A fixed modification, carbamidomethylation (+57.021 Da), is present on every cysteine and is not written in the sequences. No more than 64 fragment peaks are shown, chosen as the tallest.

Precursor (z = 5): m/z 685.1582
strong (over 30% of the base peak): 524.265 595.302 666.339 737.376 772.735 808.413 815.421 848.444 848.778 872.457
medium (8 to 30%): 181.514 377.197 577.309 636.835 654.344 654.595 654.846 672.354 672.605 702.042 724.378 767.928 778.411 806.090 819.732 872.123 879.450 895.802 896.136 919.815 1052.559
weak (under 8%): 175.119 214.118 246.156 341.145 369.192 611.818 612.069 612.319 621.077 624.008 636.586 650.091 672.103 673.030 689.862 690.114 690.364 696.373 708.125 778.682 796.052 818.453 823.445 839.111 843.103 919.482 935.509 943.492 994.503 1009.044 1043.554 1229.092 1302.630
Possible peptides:
1. GLMLQLVRPRPGTDTPHFSPDQVAAAAAFMAR [99%]
Mods: none | Theoretical neutral mass: 3420.7547 Da | Precursor error: -0.0 ppm | Matched intensity: 73% | Cleavages seen: 16 of 31 | Taxon: Chlamydomonas reinhardtii
Fragment ions: 175.119 (y1), 214.118 (internal-AAA), 246.156 (y2), 341.145 (internal-PDQ), 369.192 (y7++), 377.197 (y3), 524.265 (y4), 595.302 (y5), 624.008 (b17+++), 666.339 (y6), 673.030 (b18+++), 702.042 (b19+++), 737.376 (y7), 767.928 (b14++), 772.735 (b21+++), 808.413 (y8), 815.421 (b22+++), 818.453 (b15++), 848.444 (b23+++), 848.778 (b23+++ isotope), 872.123 (b24+++), 872.457 (b24+++ isotope), 879.450 (y9), 895.802 (b25+++), 896.136 (b25+++ isotope), 919.482 (b26+++), 919.815 (b26+++ isotope), 935.509 (b17++), 1009.044 (b18++), 1043.554 (b19-H2O++), 1052.559 (b19++)

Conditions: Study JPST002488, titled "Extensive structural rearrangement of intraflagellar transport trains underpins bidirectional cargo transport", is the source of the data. Species sampled: Chlamydomonas reinhardtii. Sample conditions: strain: CC-4422 (dhc1b-3, mt+); genotype: dhc1b-3 temperature-sensitive dynein-2 heavy chain mutant; material: cilia; treatment: 34 °C for 10 hours, in situ DSSO cross-linking; medium: Tris-acetate-phosphate (TAP); extract: DSSO cross-linked peptides, size exclusion chromatography fraction; fraction: SEC B2. The proteins underwent trypsin digestion. The data come from Orbitrap Eclipse.